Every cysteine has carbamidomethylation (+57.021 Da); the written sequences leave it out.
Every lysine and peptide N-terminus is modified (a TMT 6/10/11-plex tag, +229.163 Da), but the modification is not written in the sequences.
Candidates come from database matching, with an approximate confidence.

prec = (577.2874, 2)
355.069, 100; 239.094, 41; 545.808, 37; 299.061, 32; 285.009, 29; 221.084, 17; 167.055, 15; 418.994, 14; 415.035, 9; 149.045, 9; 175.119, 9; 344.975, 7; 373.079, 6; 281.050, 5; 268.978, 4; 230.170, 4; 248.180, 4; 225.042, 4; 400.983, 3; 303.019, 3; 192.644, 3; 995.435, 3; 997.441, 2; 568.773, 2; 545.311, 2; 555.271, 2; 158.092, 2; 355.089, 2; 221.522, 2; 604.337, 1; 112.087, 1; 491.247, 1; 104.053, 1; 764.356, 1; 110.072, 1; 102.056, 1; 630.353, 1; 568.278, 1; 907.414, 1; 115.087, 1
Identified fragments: y1 +R = 175.119, b2 +TC = 491.247, b3 +I = 604.337, b4 +C = 764.356, y1-17 = 158.092, p-18(2+) = 568.278, p-17(2+) = 568.773, imm(R-17) = 112.087, cleaved tag = 230.170
Best hit: TCICTNR (prob. 0.45)

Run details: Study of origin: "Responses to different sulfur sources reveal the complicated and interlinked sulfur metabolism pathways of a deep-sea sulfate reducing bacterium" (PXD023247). The sample analysed here came from Oceanidesulfovibrio marinus. Experimental condition: run type: fraction series; strain: CS1; material: cells. The peptides come from proteins digested with trypsin. Measured on Q Exactive Plus (HCD).